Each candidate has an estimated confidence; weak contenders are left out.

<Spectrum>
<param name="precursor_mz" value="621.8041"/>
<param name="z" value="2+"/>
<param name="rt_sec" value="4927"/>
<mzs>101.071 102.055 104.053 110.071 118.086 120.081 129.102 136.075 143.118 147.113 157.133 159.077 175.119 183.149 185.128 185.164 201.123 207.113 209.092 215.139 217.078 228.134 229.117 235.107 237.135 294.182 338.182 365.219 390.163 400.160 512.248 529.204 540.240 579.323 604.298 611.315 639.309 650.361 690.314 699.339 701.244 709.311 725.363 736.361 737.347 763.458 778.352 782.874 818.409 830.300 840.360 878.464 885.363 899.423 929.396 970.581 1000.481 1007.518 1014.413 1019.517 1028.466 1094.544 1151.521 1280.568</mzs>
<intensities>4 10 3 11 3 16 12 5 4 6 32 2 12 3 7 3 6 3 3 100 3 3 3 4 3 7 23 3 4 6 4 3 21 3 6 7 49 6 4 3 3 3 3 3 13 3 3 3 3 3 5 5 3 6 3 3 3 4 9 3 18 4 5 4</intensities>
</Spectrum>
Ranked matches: {"SSDIHVPYEPV": 0.99}
Modifications: none
Precursor mass error: +0.7 ppm
Explained intensity: 49%
Backbone bonds with an ion: 6 of 10
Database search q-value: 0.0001
Protein: Cysteine synthase (cysB, Q1MHT9)
Protein positions: 335-345
Protein's organism: Rhizobium johnstonii
Peak annotations: {"y1+": 118.086, "y2+": 215.139, "y5+": 604.298, "b5+": 540.240, "b6+": 639.309, "b7+": 736.361, "b8+": 899.423, "b9+": 1028.466, "a5+": 512.248, "a6+": 611.315, "internal DI-CO": 201.123, "internal DI": 229.117, "internal HV": 237.135, "internal PYE": 390.163, "Imm-E": 102.055, "Imm-H": 110.071, "Imm-Y": 136.075}
Probable co-eluting peptide: AIDFHEGDEIDEQAFK, charge 3, m/z 621.95; its peaks: y1+ 147.113, b2+ 185.128, y2+ 294.182, y3+ 365.219, y6+ 737.347, b9+ 1014.413, y10+ 1151.521, y11+ 1280.568

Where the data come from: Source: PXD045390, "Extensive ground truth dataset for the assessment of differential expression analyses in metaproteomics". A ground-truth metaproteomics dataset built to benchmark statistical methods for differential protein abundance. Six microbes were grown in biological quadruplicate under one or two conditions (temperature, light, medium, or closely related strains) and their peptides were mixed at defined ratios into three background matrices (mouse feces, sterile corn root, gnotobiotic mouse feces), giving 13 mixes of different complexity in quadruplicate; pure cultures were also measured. Peptides were generated by digestion with trypsin. Precursors were fragmented using HCD; instrument: Orbitrap Exploris 480.